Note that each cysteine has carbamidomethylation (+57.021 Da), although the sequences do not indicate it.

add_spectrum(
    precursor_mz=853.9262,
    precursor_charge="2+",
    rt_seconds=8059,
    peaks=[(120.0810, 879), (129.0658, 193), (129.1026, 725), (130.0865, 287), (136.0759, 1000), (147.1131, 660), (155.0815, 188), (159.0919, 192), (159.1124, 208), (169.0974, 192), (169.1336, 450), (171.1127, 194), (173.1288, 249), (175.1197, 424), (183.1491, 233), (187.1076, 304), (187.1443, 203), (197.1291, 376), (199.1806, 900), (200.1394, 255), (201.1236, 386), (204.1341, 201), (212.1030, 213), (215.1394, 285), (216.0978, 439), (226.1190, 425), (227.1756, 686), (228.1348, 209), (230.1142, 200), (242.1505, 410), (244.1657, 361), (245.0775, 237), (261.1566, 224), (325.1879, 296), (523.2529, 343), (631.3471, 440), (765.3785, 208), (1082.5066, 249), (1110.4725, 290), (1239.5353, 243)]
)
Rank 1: LILQEGMDGNIFDNK, probability 0.90
Intensity explained: 34%
Bond coverage: 5 of 14
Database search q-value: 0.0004
Protein match: HEAT repeat-containing protein 1 homolog (toe-1, Q23495)
Protein's organism: Caenorhabditis elegans
Precursor neutral mass: 1705.838 Da
Peak annotations: 120.08 is F immonium | 129.10 is y1-H2O | 130.09 is y1-NH3 | 147.11 is y1 | 199.18 is a2 | 227.18 is b2 | 261.16 is y2 | 523.25 is y4 | 1239.54 is y11

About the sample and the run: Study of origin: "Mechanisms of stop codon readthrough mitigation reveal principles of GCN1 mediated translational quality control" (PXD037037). The study covers Caenorhabditis elegans and Homo sapiens. Protein digestion was performed with trypsin. The instrument was Q Exactive HF, and the fragmentation method was HCD.